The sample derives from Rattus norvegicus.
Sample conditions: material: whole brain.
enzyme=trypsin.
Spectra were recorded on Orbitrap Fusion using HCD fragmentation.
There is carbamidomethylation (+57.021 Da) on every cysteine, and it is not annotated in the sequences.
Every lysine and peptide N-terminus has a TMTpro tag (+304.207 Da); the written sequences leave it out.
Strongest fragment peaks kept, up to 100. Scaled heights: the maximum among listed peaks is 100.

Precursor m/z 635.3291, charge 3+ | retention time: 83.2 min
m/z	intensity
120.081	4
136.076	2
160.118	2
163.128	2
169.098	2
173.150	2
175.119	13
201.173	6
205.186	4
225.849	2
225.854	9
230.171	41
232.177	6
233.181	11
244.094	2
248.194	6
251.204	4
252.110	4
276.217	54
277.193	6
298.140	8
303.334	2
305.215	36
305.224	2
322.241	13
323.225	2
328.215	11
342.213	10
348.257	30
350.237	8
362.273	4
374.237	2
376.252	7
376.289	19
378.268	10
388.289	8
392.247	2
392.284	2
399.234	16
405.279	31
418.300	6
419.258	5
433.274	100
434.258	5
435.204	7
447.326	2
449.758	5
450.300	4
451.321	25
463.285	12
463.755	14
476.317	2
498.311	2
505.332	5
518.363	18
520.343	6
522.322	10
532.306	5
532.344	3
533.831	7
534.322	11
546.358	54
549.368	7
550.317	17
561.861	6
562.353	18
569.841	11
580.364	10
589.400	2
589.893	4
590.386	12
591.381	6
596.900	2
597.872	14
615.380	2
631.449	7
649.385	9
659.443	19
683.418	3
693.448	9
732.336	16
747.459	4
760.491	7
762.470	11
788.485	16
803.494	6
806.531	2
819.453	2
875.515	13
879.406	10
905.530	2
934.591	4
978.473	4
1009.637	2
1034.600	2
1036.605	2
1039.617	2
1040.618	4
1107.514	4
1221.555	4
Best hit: QLHNEVFPAEMER (confidence 99%)
Formula: C77[13C]7H131N21[15N]2O25S
Precursor mass error: +3.8 ppm
Share of listed intensity explained: 36%
Neutral mass: 1902.965 Da
Order taken from the database: P8-E10, M11-E12
Explained peaks: y1 (175.119); y3 (435.204); y6 (732.336); y7 (879.406); y8 (978.473); y9 (1107.514); y10 (1221.555); b1 (433.274); b2 (546.358); b3 (683.418); b3++ (342.213); b4++ (399.234); b5++ (463.755); a1 (405.279); a2 (518.363); int PAE (298.140); imm. F (120.081); cleaved tag (305.215)